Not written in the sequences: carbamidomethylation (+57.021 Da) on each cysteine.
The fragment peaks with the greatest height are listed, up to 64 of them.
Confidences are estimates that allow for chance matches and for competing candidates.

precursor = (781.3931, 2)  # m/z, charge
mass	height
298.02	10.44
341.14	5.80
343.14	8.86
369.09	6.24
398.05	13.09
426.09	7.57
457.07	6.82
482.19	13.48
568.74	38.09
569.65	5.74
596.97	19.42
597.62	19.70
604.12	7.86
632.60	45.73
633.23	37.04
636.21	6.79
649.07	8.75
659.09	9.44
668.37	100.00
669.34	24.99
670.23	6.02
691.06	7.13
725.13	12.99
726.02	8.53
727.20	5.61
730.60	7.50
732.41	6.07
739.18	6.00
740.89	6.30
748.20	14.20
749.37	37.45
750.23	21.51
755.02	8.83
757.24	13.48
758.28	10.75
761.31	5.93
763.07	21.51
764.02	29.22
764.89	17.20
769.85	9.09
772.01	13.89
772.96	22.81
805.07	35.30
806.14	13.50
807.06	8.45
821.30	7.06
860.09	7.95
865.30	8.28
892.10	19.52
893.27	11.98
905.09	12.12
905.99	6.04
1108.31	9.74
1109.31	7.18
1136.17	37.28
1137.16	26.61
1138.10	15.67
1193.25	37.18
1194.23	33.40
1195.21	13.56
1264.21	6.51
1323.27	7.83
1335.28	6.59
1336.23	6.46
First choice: ILAAGPFSGGSM[Oxidation]NPAR
Confidence: high, 99%
Alternative assignments: none close
Molecular formula: C67H108N20O21S
Monoisotopic mass: 1560.7719 Da
Explained intensity: 57%
Bonds covered: 12 of 15
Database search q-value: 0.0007
Specificity: one end was not made by the enzyme
Labelled peaks:
668.37 → y14++
632.60 → y13++
568.74 → y11++
1136.17 → y11
1193.25 → y12
805.07 → y8
1194.23 → y12 iso1
1137.16 → y11 iso1
892.10 → y9
596.97 → y12++
748.20 → y7
772.01 → prec-H2O++
806.14 → y8 iso1
757.24 → b8
398.05 → a5
725.13 → y15++
893.27 → y9 iso1
298.02 → b3
659.09 → y14-H2O++
343.14 → y3
604.12 → y5
426.09 → b5
691.06 → y6
457.07 → y4
1335.28 → y14
1264.21 → y13
1336.23 → y14 iso1
369.09 → b4
739.18 → b8-H2O
341.14 → a4

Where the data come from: The protease here was trypsin. Fragmented using CID. Fragment masses are of low resolution, good to about 0.5 m/z.